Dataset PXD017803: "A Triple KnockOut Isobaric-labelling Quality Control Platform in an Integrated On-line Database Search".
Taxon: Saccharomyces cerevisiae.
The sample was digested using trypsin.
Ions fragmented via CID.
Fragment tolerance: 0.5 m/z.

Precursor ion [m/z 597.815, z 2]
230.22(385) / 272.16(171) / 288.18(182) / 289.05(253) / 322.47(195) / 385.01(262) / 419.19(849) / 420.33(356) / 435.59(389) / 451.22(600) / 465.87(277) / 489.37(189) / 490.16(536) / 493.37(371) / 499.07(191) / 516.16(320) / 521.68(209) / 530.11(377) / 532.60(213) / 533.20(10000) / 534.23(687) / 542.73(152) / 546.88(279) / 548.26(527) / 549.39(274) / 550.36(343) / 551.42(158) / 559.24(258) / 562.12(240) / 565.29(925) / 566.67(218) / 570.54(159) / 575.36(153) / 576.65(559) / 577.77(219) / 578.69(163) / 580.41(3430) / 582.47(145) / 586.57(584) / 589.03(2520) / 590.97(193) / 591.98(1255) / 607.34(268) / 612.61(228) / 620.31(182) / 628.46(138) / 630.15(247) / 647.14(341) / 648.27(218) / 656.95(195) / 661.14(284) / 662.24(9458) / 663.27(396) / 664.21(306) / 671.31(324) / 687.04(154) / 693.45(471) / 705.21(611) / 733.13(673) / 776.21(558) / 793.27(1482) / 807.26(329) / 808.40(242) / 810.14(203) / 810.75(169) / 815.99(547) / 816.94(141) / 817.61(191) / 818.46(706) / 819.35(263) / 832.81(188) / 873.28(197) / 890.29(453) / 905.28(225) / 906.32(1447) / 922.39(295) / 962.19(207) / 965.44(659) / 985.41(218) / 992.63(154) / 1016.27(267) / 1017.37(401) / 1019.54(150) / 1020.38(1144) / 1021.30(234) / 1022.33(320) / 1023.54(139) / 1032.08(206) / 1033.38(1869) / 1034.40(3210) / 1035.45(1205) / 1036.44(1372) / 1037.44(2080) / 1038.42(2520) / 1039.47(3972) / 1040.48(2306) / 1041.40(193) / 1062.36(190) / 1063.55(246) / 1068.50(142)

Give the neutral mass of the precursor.
1193.615 Da = 2 × (m/z − 1.00728).

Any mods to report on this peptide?
Yes, it is modified: an iTRAQ 8-plex tag on the N-terminus.

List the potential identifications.
[iTRAQ8plex]-NAGDMINR, very high

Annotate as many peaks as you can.
533.20 (y4); 662.24 (b4); 589.03 (precursor-18(2+)); 793.27 (b5); 906.32 (b6); 1020.38 (b7); 419.19 (b1); 534.23 (y4 13C); 705.21 (y6); 490.16 (b2); 663.27 (b4 13C); 530.11 (b3-17); 516.16 (y4-17); 289.05 (y2); 630.15 (y5-18); 1021.30 (b7 13C)